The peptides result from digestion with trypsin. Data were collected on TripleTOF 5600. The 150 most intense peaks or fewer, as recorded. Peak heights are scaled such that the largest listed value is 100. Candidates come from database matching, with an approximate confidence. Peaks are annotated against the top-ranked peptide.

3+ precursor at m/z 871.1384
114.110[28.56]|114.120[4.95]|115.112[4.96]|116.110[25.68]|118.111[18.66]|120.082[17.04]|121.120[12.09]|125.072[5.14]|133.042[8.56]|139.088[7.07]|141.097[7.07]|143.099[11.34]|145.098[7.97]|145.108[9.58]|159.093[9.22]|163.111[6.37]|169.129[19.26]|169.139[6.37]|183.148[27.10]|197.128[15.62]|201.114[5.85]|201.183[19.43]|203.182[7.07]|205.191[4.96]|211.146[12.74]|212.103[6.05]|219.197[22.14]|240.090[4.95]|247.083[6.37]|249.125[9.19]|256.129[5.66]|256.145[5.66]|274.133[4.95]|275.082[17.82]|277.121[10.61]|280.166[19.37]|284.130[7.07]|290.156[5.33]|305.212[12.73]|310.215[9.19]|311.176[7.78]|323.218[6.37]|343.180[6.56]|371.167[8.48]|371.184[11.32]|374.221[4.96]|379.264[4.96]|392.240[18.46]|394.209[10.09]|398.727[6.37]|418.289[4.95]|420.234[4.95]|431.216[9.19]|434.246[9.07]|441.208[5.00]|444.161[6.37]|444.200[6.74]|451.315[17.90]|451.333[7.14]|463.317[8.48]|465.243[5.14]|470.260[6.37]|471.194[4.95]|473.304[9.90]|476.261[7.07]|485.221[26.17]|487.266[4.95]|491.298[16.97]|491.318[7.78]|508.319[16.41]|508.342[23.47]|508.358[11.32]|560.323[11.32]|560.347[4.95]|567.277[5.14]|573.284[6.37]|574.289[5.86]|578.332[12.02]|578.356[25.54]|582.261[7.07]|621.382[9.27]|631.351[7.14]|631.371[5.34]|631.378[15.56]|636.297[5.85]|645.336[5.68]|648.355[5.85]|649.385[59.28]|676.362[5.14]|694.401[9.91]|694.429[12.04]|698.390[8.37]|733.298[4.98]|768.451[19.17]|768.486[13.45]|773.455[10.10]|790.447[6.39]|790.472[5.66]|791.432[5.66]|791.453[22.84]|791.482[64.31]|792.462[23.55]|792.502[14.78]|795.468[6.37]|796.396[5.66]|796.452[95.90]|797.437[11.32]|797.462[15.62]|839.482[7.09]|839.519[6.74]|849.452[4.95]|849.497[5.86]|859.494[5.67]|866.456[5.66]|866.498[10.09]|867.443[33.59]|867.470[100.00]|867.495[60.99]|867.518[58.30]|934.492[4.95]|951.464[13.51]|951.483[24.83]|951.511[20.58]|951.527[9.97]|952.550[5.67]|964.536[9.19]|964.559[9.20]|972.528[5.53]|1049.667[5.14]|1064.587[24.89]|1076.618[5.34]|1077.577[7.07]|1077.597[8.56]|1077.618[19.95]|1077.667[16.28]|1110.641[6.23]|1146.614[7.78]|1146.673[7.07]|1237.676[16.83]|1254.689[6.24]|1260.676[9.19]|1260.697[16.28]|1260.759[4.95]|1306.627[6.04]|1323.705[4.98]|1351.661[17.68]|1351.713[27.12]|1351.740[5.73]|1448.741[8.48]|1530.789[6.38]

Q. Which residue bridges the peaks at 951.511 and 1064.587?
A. The distance between the peaks is 113.076, which fits the residue mass of leucine or isoleucine (L/I), 113.084.

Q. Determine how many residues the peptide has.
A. 18 residues.

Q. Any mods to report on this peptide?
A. Yes. To report: an iTRAQ 8-plex tag on the N-terminus, carbamidomethylation on C9, carbamidomethylation on C14 and an iTRAQ 8-plex tag on K18.

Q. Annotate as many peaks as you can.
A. 451.32 y1 +K[iTRAQ8plex], 508.34 y2 +G, 694.43 y3 +W, 791.48 y4 +P, 951.51 y5 +C[Carbamidomethyl], 476.26 y5^2, 1064.59 y6 +L, 1260.70 y8 +PV, 392.24 b1 +[iTRAQ8plex]-S, 491.32 b2 +V, 578.36 b3 +S, 649.39 b4 +A, 796.45 b5 +F, 867.50 b6 +A, 964.54 b7 +P, 1077.62 b8 +I, 1237.68 b9 +C[Carbamidomethyl], 1351.71 b10 +N, 1448.74 b11 +P, 934.49 y5-17, 1146.61 y7-17, 473.30 b2-18, 560.35 b3-18, 631.38 b4-18, 849.50 b6-18, 1530.79 b12-17, 463.32 a2, 1323.71 a10, 310.22 internal PVL, 311.18 internal NPV, 485.22 internal PIC[Carbamidomethyl]N, 133.04 Imm-C(cam), 159.09 Imm-W, 305.21 cleaved tag, 114.11 reporter ion, 114.12 reporter ion, 115.11 reporter ion, 116.11 reporter ion, 118.11 reporter ion, 121.12 reporter ion, 797.46 b5+i

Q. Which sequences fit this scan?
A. [iTRAQ8plex]-SVSAFAPIC[Carbamidomethyl]NPVLC[Carbamidomethyl]PWGK[iTRAQ8plex] [high]

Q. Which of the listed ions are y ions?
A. y1, y2, y3, y4, y5, y6 and y8.

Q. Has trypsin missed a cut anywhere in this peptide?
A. None present.

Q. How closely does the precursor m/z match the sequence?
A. The mass error is +0.8 ppm, as the calculated m/z is 871.1377.

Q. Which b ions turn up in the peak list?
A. b1, b2, b3, b4, b5, b6, b7, b8, b9, b10 and b11.